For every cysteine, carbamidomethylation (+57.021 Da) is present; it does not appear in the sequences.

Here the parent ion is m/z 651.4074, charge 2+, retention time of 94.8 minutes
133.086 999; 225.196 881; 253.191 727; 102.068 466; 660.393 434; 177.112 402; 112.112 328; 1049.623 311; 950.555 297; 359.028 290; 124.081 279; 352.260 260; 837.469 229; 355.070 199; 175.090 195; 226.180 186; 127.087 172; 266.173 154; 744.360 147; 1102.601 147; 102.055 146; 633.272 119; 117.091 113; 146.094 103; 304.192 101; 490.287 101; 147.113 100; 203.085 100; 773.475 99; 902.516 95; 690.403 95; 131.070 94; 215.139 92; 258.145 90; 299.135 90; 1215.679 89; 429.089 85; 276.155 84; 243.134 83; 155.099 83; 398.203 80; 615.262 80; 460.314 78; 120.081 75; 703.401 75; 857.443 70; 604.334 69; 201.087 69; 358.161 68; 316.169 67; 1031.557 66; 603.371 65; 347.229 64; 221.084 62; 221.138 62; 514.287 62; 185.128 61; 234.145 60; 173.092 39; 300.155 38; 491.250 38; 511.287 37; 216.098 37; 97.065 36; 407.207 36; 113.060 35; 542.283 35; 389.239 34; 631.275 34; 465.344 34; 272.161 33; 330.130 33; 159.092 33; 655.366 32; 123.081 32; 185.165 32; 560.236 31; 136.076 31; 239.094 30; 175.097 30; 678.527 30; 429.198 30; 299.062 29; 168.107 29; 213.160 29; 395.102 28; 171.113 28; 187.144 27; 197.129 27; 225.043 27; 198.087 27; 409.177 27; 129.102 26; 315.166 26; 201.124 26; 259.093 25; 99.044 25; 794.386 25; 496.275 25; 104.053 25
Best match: (+26.02)-LLVIFTELLSK [0.80]
Measured neutral mass: 1300.800 Da
Fragment assignments: 147.113 y1 | 234.145 y2 | 347.229 y3 | 460.314 y4 | 690.403 y6 | 837.469 y7 | 950.555 y8 | 1049.623 y9 | 253.191 b2 | 352.260 b3 | 465.344 b4 | 129.102 y1-18 | 112.112 a1 | 225.196 a2 | 491.250 int(IFTE) | 102.055 Imm-E | 120.081 Imm-F

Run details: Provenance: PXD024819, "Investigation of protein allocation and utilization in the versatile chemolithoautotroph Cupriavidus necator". Organism(s): Cupriavidus necator H16. Sample conditions: strain: H16 (DSM 428); genome: GCA_000009285.2; material: whole cells; setting: chemostat steady state; medium: minimal medium, ammonium limitation (fructose carbon source); dilution rate: 0.25 per hour. Digestion: trypsin. Tandem mass spectra were obtained on Q Exactive HF by means of HCD fragmentation.